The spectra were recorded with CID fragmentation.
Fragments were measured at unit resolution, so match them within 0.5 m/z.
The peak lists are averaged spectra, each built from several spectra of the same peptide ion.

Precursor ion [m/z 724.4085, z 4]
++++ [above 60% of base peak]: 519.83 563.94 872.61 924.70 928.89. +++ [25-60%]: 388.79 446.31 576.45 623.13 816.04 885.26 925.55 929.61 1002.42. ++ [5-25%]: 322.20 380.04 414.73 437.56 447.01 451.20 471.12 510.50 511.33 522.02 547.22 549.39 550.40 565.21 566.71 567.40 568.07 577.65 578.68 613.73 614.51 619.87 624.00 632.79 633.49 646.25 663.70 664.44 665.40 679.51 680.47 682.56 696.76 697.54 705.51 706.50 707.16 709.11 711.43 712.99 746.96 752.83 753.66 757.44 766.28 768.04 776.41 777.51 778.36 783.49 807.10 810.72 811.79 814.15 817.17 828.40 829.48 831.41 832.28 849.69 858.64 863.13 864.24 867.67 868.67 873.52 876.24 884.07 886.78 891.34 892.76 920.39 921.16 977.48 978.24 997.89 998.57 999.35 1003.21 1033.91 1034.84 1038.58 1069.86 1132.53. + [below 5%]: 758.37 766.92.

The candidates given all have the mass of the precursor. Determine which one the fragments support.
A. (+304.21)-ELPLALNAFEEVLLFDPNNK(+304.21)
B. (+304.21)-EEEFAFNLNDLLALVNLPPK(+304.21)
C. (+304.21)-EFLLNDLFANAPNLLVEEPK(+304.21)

Select A ((+304.21)-ELPLALNAFEEVLLFDPNNK(+304.21)).

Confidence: confident, 99%
Ions assigned: y1 (451.20) | y2 (565.21) | y3 (679.51) | y4 (776.41) | y4 2+ (388.79) | y5 (891.34) | y5 2+ (446.31) | y6 2+ (519.83) | y7 2+ (576.45) | y8 2+ (632.79) | y10 2+ (746.96) | y12 2+ (885.26) | y14 2+ (977.48) | y15 2+ (1033.91) | b2 (547.22) | b5 (828.40) | b8 2+ (563.94) | b11 2+ (766.28) | b12 2+ (816.04) | b13 2+ (872.61) | b14 2+ (928.89) | b15 2+ (1002.42) | b4 or b11-H2O 2+ (757.44) | b5 M+1 (829.48)